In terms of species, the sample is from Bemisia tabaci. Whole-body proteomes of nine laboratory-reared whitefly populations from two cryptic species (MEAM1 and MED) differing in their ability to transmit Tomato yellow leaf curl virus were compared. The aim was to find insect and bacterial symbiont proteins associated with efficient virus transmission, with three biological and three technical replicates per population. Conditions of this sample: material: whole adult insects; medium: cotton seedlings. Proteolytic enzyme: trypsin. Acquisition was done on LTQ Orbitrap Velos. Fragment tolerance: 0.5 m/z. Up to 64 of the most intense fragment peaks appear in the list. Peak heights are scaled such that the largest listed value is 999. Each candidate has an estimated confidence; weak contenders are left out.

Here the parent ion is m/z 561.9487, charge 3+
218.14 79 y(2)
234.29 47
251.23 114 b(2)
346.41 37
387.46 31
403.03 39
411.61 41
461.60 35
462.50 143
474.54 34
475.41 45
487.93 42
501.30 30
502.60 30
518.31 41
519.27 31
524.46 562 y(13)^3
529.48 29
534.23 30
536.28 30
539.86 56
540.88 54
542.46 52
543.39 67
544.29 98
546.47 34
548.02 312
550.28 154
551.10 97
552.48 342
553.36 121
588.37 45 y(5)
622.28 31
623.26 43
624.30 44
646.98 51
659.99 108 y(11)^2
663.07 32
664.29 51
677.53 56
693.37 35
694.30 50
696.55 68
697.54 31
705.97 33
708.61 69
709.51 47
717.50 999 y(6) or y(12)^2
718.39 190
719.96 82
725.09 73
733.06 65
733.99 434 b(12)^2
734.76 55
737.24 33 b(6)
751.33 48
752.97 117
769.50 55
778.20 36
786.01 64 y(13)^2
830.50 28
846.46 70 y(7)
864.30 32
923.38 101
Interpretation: IHDANWTEEIKEAK
Conf.: 0.99
Other candidates: none
Calculated mass: 1682.8264 Da; Mass error: -1.3 ppm; Cleavages seen: 7 of 13; Source protein: S-methyl-5'-thioadenosine phosphorylase (BEMITA_LOCUS1461, A0A9P0EY71); Species: Bemisia tabaci; Precursor neutral mass: 1682.824 Da